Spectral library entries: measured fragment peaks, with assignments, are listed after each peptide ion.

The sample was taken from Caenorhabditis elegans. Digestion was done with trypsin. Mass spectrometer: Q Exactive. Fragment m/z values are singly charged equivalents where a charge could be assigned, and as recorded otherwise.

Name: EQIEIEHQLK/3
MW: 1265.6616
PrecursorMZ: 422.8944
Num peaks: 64
147.113 999 y1
157.134 165
171.149 256
173.129 64
175.119 208
178.134 100
181.109 115
185.128 312
187.107 47
195.076 86
197.129 372
200.140 99
209.103 188
212.103 205
215.139 343
217.083 53
223.071 54
225.123 64
235.144 278
240.098 312 b2-H2O
240.135 75
243.133 97
249.159 100
258.145 87
260.197 405 y2
267.109 65
292.643 69
294.180 82
308.160 201
323.134 53
338.146 55
341.145 57
349.680 68
371.229 55 y3-NH3
373.279 278
375.201 67
388.252 54 y3
393.253 69
395.239 206
406.222 68
416.285 94
444.318 557
448.747 77 y7²⁺
449.247 85 y7²⁺+i
505.286 48 y8²⁺
525.317 141 y4
537.254 87
557.402 262
560.805 62 y9-NH3²⁺
577.796 45
581.301 206
584.274 46
586.290 86
586.391 179
636.346 133 y5-H2O
648.336 189
654.360 204 y5
715.371 145
732.387 109
733.386 425
767.439 432 y6
878.472 545 y7-H2O
896.479 65 y7
992.754 50
Est. probability: 0.99